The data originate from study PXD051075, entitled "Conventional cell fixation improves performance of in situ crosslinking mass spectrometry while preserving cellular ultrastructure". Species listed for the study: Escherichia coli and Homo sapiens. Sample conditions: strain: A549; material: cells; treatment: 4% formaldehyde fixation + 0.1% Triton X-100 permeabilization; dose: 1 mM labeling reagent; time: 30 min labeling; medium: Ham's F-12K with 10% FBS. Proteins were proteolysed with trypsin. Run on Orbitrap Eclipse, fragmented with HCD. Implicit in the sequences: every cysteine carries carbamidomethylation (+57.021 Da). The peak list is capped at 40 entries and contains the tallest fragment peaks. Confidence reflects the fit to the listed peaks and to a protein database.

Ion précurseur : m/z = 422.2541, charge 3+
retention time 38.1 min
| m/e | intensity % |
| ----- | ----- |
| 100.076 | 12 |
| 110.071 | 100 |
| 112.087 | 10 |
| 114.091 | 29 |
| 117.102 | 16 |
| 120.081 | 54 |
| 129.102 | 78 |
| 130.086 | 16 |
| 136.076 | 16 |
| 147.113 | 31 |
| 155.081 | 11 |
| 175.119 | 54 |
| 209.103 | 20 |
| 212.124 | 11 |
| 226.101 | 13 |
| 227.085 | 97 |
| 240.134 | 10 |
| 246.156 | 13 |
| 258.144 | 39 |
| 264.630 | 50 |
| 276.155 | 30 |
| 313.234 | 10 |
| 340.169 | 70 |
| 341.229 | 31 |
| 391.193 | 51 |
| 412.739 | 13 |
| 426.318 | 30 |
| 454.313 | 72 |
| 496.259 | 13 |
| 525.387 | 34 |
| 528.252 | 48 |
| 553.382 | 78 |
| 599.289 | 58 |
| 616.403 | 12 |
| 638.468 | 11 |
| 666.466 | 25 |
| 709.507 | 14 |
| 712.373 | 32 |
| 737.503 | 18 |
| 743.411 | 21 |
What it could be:
1) RALIVLAHSER | 0.99
Formula: C55H97N19O15 | Bonds covered: 7 of 10 | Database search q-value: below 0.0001 | Source protein: NAD(P)H dehydrogenase [quinone] 1 (NQO1, P15559) | Location: 5-15 | Precursor neutral mass: 1263.740 Da
Fragment matches: Imm-H (110.071), b5 (553.382), b4 (454.313), y5 (599.289), y1 (175.119), y3 (391.193), y4 2+ (264.630), y4 (528.252), a5 (525.387), y6 (712.373), b3 (341.229), a4 (426.318), b6 (666.466), int. AH (209.103), b7 (737.503), a7 (709.507), a6 (638.468), Imm-R-NH3 (112.087), a3 (313.234)